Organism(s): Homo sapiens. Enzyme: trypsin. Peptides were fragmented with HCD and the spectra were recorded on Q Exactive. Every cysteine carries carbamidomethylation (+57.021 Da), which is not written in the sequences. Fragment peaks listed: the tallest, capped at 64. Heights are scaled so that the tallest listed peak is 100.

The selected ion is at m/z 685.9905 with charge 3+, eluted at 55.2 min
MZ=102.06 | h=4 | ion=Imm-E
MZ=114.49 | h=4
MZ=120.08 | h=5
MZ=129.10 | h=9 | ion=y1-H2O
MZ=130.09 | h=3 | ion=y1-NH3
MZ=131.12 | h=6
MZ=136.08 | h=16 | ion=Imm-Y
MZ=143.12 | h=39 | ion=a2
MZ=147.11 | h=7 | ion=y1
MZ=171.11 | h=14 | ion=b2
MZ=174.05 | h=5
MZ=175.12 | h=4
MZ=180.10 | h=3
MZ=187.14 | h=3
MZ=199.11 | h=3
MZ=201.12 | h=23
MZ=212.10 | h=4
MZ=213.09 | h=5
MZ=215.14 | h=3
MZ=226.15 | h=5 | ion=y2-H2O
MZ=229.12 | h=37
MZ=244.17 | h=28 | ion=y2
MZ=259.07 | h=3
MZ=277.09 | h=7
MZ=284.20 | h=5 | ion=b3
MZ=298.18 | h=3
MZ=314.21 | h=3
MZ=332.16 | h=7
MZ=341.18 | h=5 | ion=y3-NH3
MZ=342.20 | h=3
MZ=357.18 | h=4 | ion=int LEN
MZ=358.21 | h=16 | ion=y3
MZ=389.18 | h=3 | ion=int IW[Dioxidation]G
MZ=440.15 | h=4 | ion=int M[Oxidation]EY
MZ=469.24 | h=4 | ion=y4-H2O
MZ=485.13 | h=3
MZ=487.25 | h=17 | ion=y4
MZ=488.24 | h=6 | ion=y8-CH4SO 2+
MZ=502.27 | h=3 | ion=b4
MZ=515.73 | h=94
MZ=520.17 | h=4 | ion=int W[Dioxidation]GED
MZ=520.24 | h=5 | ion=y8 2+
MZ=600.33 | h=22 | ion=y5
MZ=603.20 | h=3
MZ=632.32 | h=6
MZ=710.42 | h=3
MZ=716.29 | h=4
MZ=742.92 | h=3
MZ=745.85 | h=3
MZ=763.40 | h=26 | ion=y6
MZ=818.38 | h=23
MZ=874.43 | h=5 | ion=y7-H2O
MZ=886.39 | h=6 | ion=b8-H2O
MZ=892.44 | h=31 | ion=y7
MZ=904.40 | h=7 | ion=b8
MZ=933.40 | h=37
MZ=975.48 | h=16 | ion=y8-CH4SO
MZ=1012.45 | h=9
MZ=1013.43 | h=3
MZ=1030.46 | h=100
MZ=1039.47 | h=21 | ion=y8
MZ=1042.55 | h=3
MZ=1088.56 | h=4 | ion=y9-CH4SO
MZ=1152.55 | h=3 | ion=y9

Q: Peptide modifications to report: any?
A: The answer is yes: dioxidation on W4 and oxidation on M10.

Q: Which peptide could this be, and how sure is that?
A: GIIW[Dioxidation]GEDTLM[Oxidation]EYLENPK
Match confidence: 90%

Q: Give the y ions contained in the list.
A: y1, y2, y3, y4, y5, y6, y7, y8 and y9.

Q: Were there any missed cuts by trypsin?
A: There are none.

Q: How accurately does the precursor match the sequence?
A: Theory gives m/z 685.9908; the error is then -0.5 ppm.

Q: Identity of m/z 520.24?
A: It is y8 2+ at m/z 520.24: the last 8 residues (MEYLENPK), charge 2+.